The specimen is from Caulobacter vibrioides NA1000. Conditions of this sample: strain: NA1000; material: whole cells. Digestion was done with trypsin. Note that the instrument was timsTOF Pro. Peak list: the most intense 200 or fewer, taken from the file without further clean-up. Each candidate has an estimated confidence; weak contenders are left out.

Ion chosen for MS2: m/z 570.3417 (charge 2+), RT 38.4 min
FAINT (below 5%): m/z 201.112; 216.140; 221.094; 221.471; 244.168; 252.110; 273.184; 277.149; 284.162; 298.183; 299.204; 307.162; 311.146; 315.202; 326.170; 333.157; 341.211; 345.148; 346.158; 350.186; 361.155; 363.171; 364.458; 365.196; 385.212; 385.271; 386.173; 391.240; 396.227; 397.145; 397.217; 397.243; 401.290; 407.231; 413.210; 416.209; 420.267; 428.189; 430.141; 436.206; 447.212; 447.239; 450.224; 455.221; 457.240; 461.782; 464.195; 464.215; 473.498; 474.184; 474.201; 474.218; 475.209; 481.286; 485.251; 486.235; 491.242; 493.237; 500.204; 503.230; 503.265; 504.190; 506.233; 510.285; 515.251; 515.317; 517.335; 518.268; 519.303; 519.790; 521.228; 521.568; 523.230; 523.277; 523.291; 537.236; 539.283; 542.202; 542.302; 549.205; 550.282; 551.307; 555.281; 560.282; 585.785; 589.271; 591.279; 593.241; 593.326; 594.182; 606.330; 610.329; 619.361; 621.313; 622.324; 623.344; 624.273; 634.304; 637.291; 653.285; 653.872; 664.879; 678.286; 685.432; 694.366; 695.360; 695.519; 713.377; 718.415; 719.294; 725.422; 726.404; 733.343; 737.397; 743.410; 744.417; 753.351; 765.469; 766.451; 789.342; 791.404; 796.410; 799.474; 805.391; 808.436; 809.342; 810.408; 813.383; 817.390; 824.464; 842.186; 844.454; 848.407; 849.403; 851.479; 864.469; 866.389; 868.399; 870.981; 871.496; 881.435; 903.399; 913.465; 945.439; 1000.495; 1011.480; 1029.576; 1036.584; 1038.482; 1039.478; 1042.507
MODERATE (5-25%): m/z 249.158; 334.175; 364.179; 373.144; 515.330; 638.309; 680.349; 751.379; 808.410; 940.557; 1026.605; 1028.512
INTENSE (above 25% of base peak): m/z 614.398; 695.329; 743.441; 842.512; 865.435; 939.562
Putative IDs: {"LSPVEVNLLR": "secure, 99%"}
Mods: none; Theoretical neutral mass: 1138.6710 Da; Intensity explained: 33%; Organism: Caulobacter vibrioides
Fragment annotation:
- y(3), 401.290
- y(4), 515.330
- y(5), 614.398
- y(6), 743.441
- y(7), 842.512
- y(8), 939.562
- b(4), 397.243
- int SPV, 284.162
- int PVE, 326.170
- int PVEVN, 539.283
Probable co-eluting peptide: LYGLGFQMGR/2 at m/z 571.29, with b(3) 334.175, y(4) 491.242, y(5) 638.309, y(6) 695.329, y(7) 808.410, y(8) 865.435